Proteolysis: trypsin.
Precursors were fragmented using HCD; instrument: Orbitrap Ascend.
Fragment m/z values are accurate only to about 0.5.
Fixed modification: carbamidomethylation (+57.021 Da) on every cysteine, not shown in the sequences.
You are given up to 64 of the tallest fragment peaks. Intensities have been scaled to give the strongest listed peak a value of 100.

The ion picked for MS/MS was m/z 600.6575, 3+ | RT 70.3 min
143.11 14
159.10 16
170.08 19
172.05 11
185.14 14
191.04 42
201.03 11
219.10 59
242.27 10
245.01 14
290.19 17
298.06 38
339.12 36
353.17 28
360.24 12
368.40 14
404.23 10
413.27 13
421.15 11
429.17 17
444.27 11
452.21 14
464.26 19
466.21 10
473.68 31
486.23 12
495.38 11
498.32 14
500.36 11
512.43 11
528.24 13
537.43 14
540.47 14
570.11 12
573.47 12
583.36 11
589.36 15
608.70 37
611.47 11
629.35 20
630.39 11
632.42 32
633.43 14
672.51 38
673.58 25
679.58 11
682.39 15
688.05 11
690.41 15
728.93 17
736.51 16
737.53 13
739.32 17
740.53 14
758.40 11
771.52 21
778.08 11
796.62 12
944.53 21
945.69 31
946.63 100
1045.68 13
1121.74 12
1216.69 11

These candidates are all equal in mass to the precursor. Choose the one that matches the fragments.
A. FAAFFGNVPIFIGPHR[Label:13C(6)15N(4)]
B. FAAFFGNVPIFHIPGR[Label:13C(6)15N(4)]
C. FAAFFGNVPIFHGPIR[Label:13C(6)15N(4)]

B (FAAFFGNVPIFHIPGR[Label:13C(6)15N(4)]).

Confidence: confident, 99%
What each peak is: 185.14 -> y1, 191.04 -> a2, 219.10 -> b2, 242.27 -> y2, 290.19 -> b3, 339.12 -> y3, 452.21 -> y4, 473.68 -> y8 2+, 528.24 -> y14 3+, 589.36 -> y5, 608.70 -> y11 2+, 682.39 -> y12 2+, 736.51 -> y6, 946.63 -> y8, 1045.68 -> y9, 1216.69 -> y11